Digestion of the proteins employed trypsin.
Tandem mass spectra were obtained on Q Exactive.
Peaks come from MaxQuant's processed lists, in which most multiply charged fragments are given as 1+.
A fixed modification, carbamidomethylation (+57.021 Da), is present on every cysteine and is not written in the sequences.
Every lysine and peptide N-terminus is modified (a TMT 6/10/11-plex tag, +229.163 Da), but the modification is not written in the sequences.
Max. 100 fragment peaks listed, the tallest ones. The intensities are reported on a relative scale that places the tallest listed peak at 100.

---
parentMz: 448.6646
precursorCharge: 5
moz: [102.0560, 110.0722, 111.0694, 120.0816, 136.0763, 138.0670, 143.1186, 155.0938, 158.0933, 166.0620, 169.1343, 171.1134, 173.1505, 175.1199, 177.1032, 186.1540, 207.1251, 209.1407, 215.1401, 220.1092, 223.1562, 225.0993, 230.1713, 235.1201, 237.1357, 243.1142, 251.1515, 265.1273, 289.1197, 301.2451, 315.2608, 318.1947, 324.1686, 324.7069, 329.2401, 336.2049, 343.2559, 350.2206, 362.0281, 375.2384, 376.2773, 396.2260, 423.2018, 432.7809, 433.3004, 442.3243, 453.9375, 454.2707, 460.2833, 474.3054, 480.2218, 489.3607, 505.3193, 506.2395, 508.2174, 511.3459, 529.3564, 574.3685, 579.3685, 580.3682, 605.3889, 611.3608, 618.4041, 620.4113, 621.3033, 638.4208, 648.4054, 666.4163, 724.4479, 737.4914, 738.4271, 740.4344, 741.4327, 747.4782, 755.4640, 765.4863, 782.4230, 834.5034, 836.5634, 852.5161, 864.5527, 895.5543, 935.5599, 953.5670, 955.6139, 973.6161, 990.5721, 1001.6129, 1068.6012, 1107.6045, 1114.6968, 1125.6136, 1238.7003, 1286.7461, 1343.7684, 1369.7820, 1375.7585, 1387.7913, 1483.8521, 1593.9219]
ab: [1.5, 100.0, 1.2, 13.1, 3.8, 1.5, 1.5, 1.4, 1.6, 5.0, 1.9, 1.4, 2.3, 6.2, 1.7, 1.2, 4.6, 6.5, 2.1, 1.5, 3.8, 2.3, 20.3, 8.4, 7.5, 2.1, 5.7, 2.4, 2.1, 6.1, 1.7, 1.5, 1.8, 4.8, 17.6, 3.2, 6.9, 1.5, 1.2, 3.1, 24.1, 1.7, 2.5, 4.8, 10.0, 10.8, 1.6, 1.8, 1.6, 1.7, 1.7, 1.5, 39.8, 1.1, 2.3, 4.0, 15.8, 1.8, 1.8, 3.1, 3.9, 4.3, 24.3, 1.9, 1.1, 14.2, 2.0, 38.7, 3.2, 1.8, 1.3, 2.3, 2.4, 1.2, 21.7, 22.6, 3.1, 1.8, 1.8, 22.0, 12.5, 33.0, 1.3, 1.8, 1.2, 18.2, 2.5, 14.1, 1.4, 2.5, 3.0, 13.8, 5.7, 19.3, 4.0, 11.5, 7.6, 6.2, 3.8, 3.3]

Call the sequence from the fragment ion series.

With m/z 448.6646 and charge 5+, the precursor has a neutral mass of 2238.287 Da.

y ladder as read from the C-terminus, with water plus a proton (19.018) as the base:
y1 376.2773: +357.2595 = K(+229.16)
y2 505.3193: +129.0420 = E
y3 618.4041: +113.0848 = L/I
y4 755.4640: +137.0599 = H
y5 852.5161: +97.0521 = P
y6 953.5670: +101.0509 = T
y7 1068.6012: +115.0342 = D
y8 1125.6136: +57.0124 = G
y9 1238.7003: +113.0867 = L/I
y10 1375.7585: +137.0582 = H
From the last y ion to the intact peptide (MH+): 863.54 = a gap of unknown composition

b series (read from the N-terminus; start 1.007, a proton):
b1 329.2401: +328.2328 = V with the terminal +229.16
b2 442.3243: +113.0842 = L/I
b3 529.3564: +87.0321 = S
b4 666.4163: +137.0599 = H
b5 765.4863: +99.0700 = V
b6 864.5527: +99.0664 = V
b7 1001.6129: +137.0602 = H
b8 1114.6968: +113.0839 = L/I
b10 1286.7461: +172.0493 = a gap that fits D + G (order open)
b11 1387.7913: +101.0452 = T

Assigned peptide VISHVVHLGDTPHLEK, theoretical mass 2238.289 Da. The ladders do not distinguish L from I.

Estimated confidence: 99%
Labelled peaks: 376.2773 -> y1; 505.3193 -> y2; 618.4041 -> y3; 755.4640 -> y4; 852.5161 -> y5; 953.5670 -> y6; 1068.6012 -> y7; 1125.6136 -> y8; 1238.7003 -> y9; 1375.7585 -> y10; 329.2401 -> b1; 442.3243 -> b2; 529.3564 -> b3; 666.4163 -> b4; 765.4863 -> b5; 864.5527 -> b6; 432.7809 -> b6++; 1001.6129 -> b7; 1114.6968 -> b8; 1286.7461 -> b10; 1387.7913 -> b11; 834.5034 -> y5-H2O; 935.5599 -> y6-H2O; 1107.6045 -> y8-H2O; 511.3459 -> b3-H2O; 648.4054 -> b4-H2O; 324.7069 -> b4-H2O++; 747.4782 -> b5-H2O; 1369.7820 -> b11-H2O; 301.2451 -> a1; 638.4208 -> a4; 737.4914 -> a5; 836.5634 -> a6; 973.6161 -> a7; 143.1186 -> internal LG-CO; 171.1134 -> internal LG; 207.1251 -> internal PH-CO; 209.1407 -> internal HV-CO; 223.1562 -> internal HL-CO; 225.0993 -> internal SH; 235.1201 -> internal PH; 237.1357 -> internal HV; 251.1515 -> internal HL; 324.1686 -> internal SHV; 336.2049 -> internal HVV; 350.2206 -> internal VHL; 423.2018 -> internal HLGD; 102.0560 -> imm E; 110.0722 -> imm H; 230.1713 -> cleaved tag